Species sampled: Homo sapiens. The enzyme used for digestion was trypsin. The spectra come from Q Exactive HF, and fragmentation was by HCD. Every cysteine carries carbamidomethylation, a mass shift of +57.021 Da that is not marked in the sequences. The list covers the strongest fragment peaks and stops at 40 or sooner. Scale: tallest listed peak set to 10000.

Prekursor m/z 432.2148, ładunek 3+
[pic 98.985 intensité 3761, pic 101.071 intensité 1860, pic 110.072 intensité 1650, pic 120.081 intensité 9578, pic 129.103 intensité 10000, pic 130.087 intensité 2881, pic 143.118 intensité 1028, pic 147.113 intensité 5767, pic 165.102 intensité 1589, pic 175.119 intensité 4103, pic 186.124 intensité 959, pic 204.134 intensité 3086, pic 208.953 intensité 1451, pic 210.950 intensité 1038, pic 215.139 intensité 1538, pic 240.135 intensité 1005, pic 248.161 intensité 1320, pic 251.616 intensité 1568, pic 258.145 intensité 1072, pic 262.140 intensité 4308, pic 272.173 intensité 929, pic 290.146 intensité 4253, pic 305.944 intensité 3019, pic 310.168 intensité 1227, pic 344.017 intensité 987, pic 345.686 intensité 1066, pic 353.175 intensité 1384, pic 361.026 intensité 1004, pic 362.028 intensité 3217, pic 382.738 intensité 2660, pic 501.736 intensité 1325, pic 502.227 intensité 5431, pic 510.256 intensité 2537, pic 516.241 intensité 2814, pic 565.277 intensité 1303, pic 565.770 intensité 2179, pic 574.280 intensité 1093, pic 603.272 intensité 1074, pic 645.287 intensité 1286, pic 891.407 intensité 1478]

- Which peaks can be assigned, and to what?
  147.11: y1; 353.18: y6++; 891.41: y8; 510.26: y9++; 574.28: y10++; 129.10: y1-H2O; 130.09: y1-NH3; 258.15: y2-H2O; 565.28: y10-H2O++; 101.07: immonium Q; 120.08: immonium F

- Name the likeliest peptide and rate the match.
  #1 FQKGEGKDEEK, 0.99

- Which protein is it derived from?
  KH domain-containing, RNA-binding, signal transduction-associated protein 3 (KHDRBS3, O75525), residues 34 to 44.